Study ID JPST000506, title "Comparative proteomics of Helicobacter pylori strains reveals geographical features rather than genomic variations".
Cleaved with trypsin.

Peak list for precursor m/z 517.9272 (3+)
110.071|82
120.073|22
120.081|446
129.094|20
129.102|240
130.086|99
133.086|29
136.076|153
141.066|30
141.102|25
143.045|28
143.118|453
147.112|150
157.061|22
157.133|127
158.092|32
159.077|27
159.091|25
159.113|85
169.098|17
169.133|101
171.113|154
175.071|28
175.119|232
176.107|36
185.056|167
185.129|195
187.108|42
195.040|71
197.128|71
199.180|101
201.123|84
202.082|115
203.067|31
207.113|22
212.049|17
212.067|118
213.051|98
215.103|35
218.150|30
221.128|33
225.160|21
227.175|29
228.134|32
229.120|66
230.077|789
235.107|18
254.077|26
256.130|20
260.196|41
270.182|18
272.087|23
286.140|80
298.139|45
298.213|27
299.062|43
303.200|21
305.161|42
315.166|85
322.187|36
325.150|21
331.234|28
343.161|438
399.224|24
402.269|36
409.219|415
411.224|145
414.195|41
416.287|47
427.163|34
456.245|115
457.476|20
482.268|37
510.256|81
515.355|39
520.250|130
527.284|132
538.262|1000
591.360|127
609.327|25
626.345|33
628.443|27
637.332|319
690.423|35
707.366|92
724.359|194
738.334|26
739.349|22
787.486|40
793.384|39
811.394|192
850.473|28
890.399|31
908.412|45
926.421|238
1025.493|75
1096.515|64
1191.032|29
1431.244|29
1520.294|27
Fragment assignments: imm F 120.081, AV-CO internal 143.118, SS-H2O internal 157.061, IA-CO internal 157.133, y1-NH3 158.092, SV-CO internal 159.113, SV-H2O internal 169.098, AV internal 171.113, SS internal 175.071, y1 175.119, DS-H2O internal 185.056, IA internal 185.129, SV internal 187.108, LI-CO internal 199.180, VE-CO internal 201.123, a2 202.082, DS internal 203.067, SF-CO internal 207.113, b2-H2O 212.067, b2-NH3 213.051, VD internal 215.103, LI internal 227.175, NL internal 228.134, VE internal 229.120, b2 230.077, SF internal 235.107, AVD internal 286.140, LIA internal 298.213, y2-NH3 305.161, a3 315.166, y2 322.187, b3-H2O 325.150, b3 343.161, IAVD internal 399.224, y3 409.219, b4 456.245, b5-NH3 510.256, y4-H2O 520.250, b5 527.284, y4 538.262, b6-NH3 609.327, b6 626.345, y5 637.332, y6 724.359, y7-H2O 793.384, y7 811.394, y8-H2O 908.412, y8 926.421, y9 1025.493
Rank 1: DNLIAVDSSVESFR
Confidence in the match: 0.99
Formula: C66H106N18O25; Monoisotopic mass: 1550.7577 Da; Error: +1.4 ppm; Cleavages seen: 12 of 13; Taxon: Helicobacter pylori; Stretches of unproven order: D1-N2